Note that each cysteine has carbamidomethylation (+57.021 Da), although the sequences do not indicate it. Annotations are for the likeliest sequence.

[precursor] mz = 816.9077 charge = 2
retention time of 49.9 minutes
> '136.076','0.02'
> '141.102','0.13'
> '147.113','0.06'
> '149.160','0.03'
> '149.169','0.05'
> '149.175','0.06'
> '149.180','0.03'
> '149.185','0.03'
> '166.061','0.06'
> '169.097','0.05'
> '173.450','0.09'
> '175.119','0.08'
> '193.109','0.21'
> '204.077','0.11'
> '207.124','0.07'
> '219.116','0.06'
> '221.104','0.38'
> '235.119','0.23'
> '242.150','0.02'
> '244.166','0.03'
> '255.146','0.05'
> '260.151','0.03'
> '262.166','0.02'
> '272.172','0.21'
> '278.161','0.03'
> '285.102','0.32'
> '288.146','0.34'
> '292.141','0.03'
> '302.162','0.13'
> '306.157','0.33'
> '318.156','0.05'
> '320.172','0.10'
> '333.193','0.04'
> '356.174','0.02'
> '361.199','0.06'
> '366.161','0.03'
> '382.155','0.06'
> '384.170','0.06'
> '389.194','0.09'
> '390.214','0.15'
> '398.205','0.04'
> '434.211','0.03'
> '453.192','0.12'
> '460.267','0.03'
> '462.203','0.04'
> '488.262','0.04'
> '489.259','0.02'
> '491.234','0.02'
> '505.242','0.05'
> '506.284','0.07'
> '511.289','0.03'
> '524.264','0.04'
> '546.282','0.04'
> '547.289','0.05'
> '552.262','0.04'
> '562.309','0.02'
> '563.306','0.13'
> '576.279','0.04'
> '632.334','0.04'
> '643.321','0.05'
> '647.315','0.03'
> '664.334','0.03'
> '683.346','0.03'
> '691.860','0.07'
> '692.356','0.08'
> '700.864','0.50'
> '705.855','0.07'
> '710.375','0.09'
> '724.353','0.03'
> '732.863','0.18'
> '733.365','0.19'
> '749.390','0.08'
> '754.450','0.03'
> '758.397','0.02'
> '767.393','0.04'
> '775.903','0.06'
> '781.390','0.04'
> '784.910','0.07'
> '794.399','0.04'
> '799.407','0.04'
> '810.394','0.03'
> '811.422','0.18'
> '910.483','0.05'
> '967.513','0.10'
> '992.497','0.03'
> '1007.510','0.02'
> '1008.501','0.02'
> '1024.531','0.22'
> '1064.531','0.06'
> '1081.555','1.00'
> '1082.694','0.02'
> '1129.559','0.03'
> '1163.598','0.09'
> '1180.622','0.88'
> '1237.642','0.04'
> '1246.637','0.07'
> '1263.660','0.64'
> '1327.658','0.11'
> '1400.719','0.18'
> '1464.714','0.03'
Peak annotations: 175.119 y(1), 272.172 y(2), 506.284 y(4), 563.306 y(5), 710.375 y(6), 811.422 y(7), 910.483 y(8), 967.513 y(9), 1024.531 y(10), 1081.555 y(11), 1180.622 y(12), 1327.658 y(13), 664.334 y(13) 2+, 1464.714 y(14), 732.863 y(14) 2+, 781.390 y(15) 2+, 169.097 b(2), 306.157 b(3), 453.192 b(4), 552.262 b(5), 255.146 y(2)-NH3, 489.259 y(4)-NH3, 546.282 y(5)-NH3, 794.399 y(7)-NH3, 1007.510 y(10)-NH3, 1064.531 y(11)-NH3, 1163.598 y(12)-NH3, 1263.660 y(13)-CH4SO, 632.334 y(13)-CH4SO 2+, 1400.719 y(14)-CH4SO, 700.864 y(14)-CH4SO 2+, 724.353 y(14)-NH3 2+, 749.390 y(15)-CH4SO 2+, 288.146 b(3)-H2O, 389.194 b(4)-CH4SO, 488.262 b(5)-CH4SO, 758.397 b(9)-CH4SO, 141.102 a(2), 278.161 a(3), 524.264 a(5), 784.910 p-CH4SO 2+, 207.124 int. PH-CO, 235.119 int. PH, 285.102 int. HM[+15.9949], 292.141 int. GPH, 382.155 int. PHM[+15.9949], 384.170 int. HM[+15.9949]V, 733.365 y(14) 2+ iso1
Proposed peptides:
1. APHM[+15.9949]VGGGVTFGPHPR (99%)
Mods: oxidation on M4
Backbone bonds with an ion: 14 of 15
Species: Fusobacterium nucleatum
Measured neutral mass: 1631.801 Da
Residues the ladder does not order: P13-H14

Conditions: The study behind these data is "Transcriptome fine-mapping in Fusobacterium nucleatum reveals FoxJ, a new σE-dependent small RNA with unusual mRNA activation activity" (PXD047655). Sample from Fusobacterium nucleatum subsp. nucleatum ATCC 23726. Protease: trypsin. How were the spectra acquired? On Orbitrap Fusion, using HCD.